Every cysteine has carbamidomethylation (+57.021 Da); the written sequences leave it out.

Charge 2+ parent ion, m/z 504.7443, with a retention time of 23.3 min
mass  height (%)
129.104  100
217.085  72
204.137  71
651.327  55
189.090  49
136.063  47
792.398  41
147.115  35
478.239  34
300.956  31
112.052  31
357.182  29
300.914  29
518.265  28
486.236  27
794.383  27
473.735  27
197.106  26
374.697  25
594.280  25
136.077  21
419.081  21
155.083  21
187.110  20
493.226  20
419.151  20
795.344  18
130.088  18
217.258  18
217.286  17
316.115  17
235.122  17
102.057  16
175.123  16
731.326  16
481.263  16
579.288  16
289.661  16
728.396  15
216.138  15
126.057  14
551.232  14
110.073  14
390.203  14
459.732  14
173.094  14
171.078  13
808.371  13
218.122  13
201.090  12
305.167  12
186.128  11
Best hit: SEVNTPM[Oxidation]SK
Confidence: firm, 98%
PTMs: oxidation on M7
Calculated mass: 1007.4594 Da
Error: +14.5 ppm
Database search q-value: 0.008
From protein: Valine--tRNA ligase (valS, A0AAW8RCY7)
Protein's organism: Carnobacterium divergens
Fragment matches: 129.10: y1-H2O; 217.09: b2; 189.09: a2; 792.40: y7; 147.12: y1; 478.24: y4; 130.09: y1-NH3; 102.06: immonium E; 579.29: y5; 216.14: y2-H2O

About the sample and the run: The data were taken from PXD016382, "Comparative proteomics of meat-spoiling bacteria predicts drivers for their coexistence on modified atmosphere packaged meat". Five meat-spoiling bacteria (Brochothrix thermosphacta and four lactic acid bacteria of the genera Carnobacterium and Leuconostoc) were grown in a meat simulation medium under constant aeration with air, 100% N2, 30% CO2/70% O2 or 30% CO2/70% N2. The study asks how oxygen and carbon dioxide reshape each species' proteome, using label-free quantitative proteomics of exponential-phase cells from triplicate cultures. Recorded for this sample: material: bacterial cells; medium: meat simulation medium; time: exponential growth phase. enzyme=trypsin. Tandem mass spectra were obtained on Q Exactive HF-X by means of HCD fragmentation.